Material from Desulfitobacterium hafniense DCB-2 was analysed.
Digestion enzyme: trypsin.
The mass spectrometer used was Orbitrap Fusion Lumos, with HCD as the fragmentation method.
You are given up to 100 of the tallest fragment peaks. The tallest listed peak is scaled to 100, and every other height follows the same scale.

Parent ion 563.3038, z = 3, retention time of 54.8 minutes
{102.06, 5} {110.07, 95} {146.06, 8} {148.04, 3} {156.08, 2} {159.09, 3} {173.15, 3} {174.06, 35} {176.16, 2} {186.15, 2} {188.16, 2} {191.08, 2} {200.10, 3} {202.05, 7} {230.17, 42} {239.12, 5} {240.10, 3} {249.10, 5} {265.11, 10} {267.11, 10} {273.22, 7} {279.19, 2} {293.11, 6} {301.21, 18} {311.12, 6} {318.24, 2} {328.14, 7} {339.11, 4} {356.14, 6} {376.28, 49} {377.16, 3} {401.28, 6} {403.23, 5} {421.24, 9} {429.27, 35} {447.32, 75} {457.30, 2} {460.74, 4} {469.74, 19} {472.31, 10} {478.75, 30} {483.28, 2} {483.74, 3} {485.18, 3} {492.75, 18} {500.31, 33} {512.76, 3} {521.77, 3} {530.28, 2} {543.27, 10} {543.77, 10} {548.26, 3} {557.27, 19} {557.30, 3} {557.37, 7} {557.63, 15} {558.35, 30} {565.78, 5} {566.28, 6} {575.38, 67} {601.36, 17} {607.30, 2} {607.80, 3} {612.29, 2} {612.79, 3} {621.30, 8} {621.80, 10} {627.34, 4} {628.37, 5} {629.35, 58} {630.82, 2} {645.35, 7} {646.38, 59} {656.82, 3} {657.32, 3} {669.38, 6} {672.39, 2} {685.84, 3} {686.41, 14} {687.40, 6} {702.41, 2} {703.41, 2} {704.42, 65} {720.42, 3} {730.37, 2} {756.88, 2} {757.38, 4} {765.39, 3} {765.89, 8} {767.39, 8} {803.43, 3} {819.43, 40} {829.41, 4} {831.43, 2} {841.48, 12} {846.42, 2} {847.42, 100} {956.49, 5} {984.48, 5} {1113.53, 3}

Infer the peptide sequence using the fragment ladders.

The neutral mass is 1686.890 Da for the 3+ precursor at m/z 563.3038.

y ladder, read from the C-terminal end, beginning with water plus a proton (19.018):
y1 376.28: +357.26 = K(+229.16)
y2 447.32: +71.04 = A
y3 575.38: +128.06 = Q
y4 704.42: +129.04 = E
y5 841.48: +137.06 = H
Last y ion to whole peptide (MH+): 846.42 = an unread stretch

b series, read from the N-terminus, beginning at a proton (1.007):
b1 301.21: +300.20 = A with the terminal +229.16
b2 429.27: +128.06 = Q
b3 500.31: +71.04 = A
b4 629.35: +129.04 = E
b? 847.42: +218.07 = a gap consistent with A + M(+15.99), or M + S
b? 984.48: +137.06 = H
b? 1113.53: +129.05 = E
From the last b ion up to MH+ less water: 556.36 = an unread stretch

Reading, N- to C-terminus: (tmt)-AQAE<218.07>HEQAK(tmt) (unresolved stretches are given as masses).

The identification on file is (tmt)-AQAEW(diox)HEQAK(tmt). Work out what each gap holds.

W(diox) weighs 218.069, for the gap of 218.07.
Whole peptide: calculated 1686.873 Da, measured 1686.890.

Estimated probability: 90%
Peaks accounted for: y1 (376.28) | y2 (447.32) | y3 (575.38) | y4 (704.42) | y5 (841.48) | y5 2+ (421.24) | y6 2+ (530.28) | b1 (301.21) | b2 (429.27) | b3 (500.31) | b4 (629.35) | b5 (847.42) | b6 (984.48) | b6 2+ (492.75) | b7 (1113.53) | b7 2+ (557.27) | b8 2+ (621.30) | b9 2+ (656.82) | y3-H2O (557.37) | y3-NH3 (558.35) | y4-H2O (686.41) | y4-NH3 (687.40) | y6-NH3 2+ (521.77) | y9-NH3 2+ (685.84) | b3-NH3 (483.28) | b5-H2O (829.41) | b6-H2O 2+ (483.74) | b7-H2O 2+ (548.26) | b8-H2O 2+ (612.29) | a1 (273.22) | a2 (401.28) | a3 (472.31) | a4 (601.36) | a5 (819.43) | a6 (956.49) | prec-H2O 3+ (557.30) | prec-NH3 3+ (557.63) | int. QA (200.10) | int. HE-CO (239.12) | int. HE-H2O (249.10) | int. HE (267.11) | int. W(diox)H-CO (328.14) | int. W(diox)H (356.14) | int. EW(diox)H (485.18) | E immonium (102.06) | H immonium (110.07) | W immonium (159.09) | intact tag (230.17) | b8-H2O 2+ iso1 (612.79) | b8 2+ iso1 (621.80) | b9 2+ iso1 (657.32)